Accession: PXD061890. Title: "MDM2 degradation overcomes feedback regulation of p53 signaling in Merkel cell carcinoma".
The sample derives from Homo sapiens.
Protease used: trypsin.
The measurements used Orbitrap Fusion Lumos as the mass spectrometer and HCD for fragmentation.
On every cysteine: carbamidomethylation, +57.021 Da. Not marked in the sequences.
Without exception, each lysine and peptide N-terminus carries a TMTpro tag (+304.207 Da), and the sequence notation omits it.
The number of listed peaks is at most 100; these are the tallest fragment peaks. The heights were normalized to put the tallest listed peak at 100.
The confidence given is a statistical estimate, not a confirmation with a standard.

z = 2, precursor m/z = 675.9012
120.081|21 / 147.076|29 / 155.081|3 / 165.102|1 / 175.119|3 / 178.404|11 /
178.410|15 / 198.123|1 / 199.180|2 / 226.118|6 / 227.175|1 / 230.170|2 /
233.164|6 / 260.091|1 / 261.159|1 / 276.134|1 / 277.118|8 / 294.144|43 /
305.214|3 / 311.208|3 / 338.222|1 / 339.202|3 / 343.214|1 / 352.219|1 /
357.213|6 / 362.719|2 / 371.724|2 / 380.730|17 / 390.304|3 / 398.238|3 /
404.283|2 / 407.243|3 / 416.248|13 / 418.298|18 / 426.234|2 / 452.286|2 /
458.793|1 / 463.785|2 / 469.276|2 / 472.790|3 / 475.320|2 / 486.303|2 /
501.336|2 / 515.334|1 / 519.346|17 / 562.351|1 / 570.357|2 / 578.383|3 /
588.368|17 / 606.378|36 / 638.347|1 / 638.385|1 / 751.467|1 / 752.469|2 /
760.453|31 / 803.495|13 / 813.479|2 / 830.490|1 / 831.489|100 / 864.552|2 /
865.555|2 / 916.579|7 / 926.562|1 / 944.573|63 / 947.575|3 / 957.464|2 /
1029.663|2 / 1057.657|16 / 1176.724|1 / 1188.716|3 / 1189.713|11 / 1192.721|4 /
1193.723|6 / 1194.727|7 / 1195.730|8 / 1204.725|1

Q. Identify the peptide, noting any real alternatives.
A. {"LTSPGALLFQ": "99%"}

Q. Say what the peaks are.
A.
mz,ion
120.081,immonium F
147.076,y1
155.081,internal PG
199.180,internal LL-CO
226.118,internal PGA
227.175,internal LL
233.164,internal LF-CO
261.159,internal LF
276.134,y2-H2O
277.118,y2-NH3
294.144,y2
305.214,tag ion
339.202,internal PGAL
390.304,a1
418.298,b1
452.286,internal PGALL
501.336,b2-H2O
519.346,b2
578.383,a3
588.368,b3-H2O
606.378,b3
760.453,b5
803.495,a6
813.479,b6-H2O
831.489,b6
916.579,a7
926.562,b7-H2O
944.573,b7
1029.663,a8
1057.657,b8
1176.724,a9
1204.725,b9
Likely co-fragmented peptide: VSFLLPTLR/2 at m/z 675.43, with y1 175.119, y4 486.303, b3 638.385, b4 751.467, b5 864.552